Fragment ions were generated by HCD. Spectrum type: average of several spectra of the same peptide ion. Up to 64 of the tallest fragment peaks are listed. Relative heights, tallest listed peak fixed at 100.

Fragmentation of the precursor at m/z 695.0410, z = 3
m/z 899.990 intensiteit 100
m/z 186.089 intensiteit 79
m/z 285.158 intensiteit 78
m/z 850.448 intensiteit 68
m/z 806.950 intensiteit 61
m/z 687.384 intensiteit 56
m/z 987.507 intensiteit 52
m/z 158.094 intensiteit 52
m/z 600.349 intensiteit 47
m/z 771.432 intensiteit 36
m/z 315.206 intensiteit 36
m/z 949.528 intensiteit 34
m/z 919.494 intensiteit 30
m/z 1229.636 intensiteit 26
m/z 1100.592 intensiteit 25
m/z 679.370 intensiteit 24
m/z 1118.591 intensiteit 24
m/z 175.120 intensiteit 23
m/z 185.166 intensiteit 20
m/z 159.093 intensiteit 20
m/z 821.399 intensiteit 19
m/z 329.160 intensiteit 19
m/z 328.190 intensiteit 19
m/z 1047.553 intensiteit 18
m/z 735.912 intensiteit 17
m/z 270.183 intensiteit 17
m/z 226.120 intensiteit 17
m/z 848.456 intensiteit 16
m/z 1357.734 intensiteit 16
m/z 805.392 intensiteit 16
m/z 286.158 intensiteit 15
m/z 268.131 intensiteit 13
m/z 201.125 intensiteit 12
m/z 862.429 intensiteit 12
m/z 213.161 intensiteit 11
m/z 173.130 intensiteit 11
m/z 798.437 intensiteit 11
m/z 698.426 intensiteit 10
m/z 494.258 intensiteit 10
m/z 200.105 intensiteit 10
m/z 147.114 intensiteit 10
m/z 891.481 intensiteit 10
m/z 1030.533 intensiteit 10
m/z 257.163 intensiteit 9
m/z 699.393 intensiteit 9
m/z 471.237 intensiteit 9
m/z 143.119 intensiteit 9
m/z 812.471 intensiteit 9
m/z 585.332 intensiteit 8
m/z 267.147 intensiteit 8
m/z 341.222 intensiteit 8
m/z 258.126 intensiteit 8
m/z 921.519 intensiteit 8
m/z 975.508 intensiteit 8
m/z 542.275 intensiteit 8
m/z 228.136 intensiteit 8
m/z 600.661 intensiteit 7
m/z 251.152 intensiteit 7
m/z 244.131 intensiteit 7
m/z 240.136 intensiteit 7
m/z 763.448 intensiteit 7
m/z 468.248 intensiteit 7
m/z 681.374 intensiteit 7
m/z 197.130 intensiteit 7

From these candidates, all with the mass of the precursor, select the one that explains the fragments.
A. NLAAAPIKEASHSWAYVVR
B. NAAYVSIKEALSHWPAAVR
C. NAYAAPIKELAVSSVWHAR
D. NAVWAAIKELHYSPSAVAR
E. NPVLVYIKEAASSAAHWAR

Result: D, NAVWAAIKELHYSPSAVAR. For the b and y ions, the match counts are 2 for A, 6 for B, 6 for C, 20 for D and 4 for E.

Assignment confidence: 99%
Interpreted peaks: 158.094 a2, 159.093 Imm-W, 175.120 y1, 186.089 b2, 251.152 int. LH, 257.163 a3, 258.126 int. WA, 267.147 b3-18, 268.131 b3-17, 285.158 b3, 286.158 int. VW, 329.160 int. WAA, 471.237 b4, 494.258 y9^2, 542.275 b5, 600.349 y6, 679.370 y12^2, 687.384 y7, 735.912 y13^2, 771.432 y14^2, 798.437 y15-17^2, 806.950 y15^2, 850.448 y8, 891.481 y16-17^2, 899.990 y16^2, 919.494 b17^2, 949.528 y17^2, 987.507 y9, 1100.592 y10, 1229.636 y11, 1357.734 y12